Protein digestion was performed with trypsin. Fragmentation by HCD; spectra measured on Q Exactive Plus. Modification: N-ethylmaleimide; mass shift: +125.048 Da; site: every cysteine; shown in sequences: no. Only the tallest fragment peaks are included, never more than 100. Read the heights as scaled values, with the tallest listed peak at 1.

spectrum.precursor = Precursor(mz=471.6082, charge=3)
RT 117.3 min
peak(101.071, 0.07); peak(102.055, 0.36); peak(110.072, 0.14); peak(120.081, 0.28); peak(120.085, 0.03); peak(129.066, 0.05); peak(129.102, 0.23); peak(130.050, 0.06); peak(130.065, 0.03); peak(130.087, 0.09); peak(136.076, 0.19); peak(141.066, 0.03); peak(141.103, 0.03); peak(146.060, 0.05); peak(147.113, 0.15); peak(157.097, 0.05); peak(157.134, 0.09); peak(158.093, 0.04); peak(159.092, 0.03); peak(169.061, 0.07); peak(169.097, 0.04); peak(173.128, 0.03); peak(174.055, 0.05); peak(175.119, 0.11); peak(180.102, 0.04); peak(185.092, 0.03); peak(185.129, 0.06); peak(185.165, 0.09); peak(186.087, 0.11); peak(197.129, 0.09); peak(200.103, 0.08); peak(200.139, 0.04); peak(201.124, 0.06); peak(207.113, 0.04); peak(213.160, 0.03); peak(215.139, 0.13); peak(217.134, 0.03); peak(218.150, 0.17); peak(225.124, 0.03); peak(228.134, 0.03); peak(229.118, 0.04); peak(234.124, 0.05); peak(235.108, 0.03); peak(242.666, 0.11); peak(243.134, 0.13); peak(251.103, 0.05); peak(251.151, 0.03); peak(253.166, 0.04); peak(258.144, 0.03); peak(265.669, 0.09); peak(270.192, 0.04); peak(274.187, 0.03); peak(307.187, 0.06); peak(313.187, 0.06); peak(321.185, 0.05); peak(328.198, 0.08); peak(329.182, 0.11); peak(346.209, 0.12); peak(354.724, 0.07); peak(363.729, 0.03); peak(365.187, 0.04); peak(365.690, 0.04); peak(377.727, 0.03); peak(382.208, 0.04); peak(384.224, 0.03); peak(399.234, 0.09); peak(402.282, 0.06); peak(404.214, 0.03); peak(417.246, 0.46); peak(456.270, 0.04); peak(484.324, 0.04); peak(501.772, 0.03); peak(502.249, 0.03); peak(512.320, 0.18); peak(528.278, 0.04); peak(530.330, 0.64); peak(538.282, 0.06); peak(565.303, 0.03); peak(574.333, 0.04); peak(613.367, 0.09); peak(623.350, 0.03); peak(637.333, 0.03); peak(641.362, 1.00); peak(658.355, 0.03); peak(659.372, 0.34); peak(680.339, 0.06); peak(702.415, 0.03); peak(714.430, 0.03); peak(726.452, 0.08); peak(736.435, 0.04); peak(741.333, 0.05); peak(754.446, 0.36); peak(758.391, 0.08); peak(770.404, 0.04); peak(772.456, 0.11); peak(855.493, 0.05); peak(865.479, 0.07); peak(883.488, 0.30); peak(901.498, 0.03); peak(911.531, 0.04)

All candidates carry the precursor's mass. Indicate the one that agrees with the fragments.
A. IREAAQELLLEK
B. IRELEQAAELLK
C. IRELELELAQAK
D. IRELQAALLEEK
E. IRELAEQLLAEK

Option C. In terms of matched b and y ions, the counts are 3 for A, 8 for B, 17 for C, 6 for D and 5 for E.

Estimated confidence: confident
Peak labels: b5+ (641.36) | y5+ (530.33) | y4+ (417.25) | b6+ (754.45) | immonium E (102.06) | y6+ (659.37) | b7+ (883.49) | y1-H2O+ (129.10) | b4+ (512.32) | y2+ (218.15) | y1+ (147.11) | int. EL-CO (215.14) | int. EL (243.13) | y3+ (346.21) | y7+ (772.46) | y3-NH3+ (329.18) | int. LA-CO (157.13) | y1-NH3+ (130.09) | a5+ (613.37) | y5++ (265.67) | b3+ (399.23) | int. AQ (200.10) | y3-H2O+ (328.20) | a6+ (726.45) | b7-H2O+ (865.48) | immonium Q (101.07) | int. LAQ (313.19) | y2-NH3+ (201.12) | int. LA (185.13) | b5++ (321.19) | a7+ (855.49) | a4+ (484.32) | b2+ (270.19) | int. RELE (528.28) | b3-NH3+ (382.21) | y2-H2O+ (200.14) | b2-NH3+ (253.17) | b6-H2O+ (736.44) | int. EL-H2O (225.12) | int. LAQA (384.22) | b6++ (377.73) | y8+ (901.50) | b5-H2O+ (623.35)